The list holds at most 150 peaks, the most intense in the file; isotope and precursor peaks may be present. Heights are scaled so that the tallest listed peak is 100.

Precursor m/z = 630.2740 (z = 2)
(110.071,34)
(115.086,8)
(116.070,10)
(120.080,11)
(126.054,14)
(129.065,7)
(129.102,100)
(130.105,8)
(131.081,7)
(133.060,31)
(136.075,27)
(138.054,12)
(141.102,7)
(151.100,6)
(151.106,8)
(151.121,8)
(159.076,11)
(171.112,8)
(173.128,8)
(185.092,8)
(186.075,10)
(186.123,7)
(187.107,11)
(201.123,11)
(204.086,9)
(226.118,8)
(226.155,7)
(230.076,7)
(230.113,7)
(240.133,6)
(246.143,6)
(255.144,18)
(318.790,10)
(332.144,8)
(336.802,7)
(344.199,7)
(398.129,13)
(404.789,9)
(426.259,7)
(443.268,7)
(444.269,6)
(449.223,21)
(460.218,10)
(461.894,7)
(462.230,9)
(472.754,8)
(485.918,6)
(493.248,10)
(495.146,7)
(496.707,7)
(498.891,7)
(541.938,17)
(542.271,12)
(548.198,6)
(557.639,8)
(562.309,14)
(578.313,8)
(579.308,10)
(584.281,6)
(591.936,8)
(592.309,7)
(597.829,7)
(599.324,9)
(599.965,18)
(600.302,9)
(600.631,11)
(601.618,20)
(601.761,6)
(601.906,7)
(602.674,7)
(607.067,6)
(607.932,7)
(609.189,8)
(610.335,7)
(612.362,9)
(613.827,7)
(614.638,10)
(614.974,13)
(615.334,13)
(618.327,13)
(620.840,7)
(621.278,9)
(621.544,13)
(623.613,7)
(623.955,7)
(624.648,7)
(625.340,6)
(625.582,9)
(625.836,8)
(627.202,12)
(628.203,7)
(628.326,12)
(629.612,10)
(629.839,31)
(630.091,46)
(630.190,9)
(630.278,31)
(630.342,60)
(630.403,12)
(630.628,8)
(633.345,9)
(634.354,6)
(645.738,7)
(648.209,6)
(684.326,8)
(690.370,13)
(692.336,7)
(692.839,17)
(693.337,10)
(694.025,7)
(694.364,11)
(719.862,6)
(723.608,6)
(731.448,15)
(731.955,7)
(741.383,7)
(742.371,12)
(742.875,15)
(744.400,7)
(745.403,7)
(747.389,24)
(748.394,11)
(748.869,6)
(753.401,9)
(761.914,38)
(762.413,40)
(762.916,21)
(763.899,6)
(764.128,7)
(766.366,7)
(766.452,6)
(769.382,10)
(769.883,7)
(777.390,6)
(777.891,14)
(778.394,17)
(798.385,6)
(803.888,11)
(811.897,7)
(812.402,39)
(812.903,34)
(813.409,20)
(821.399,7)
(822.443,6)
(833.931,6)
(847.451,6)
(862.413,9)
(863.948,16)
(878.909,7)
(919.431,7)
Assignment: (pyro)-QGGDGDGGALGHHV
Match probability: 0.99
PTMs: cyclisation to pyroglutamate on the N-terminus | Formula: C51H74N18O20 | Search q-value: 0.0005 | Source protein: Septin-2 (SEPTIN2, Q15019) | Residues: 348-361 | Residues whose order the peaks leave open: Q1-D4, G11-H12, H13-V14
Peak annotations: 110.07 (immonium H); 255.14 (y2+); 398.13 (b5+); 449.22 (y4+); 460.22 (y10++); 495.15 (b6-H2O+); 562.31 (y5+); 609.19 (b8-H2O+); 627.20 (b8+); 628.20 (b8+ isotope); 633.35 (y6+); 634.35 (y6+ isotope); 690.37 (y7+); 747.39 (y8+); 748.39 (y8+ isotope); 862.41 (y9+); 919.43 (y10+)

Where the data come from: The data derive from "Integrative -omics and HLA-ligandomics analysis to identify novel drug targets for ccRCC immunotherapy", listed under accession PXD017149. Organism(s): Homo sapiens. Sample conditions: material: tumor tissue; clinical group: clear cell renal cell carcinoma; extract: HLA class II peptides (Tü39 and L243 immunoprecipitation). Protease digestion: not performed. Acquisition details: instrument LTQ Orbitrap, fragmentation HCD.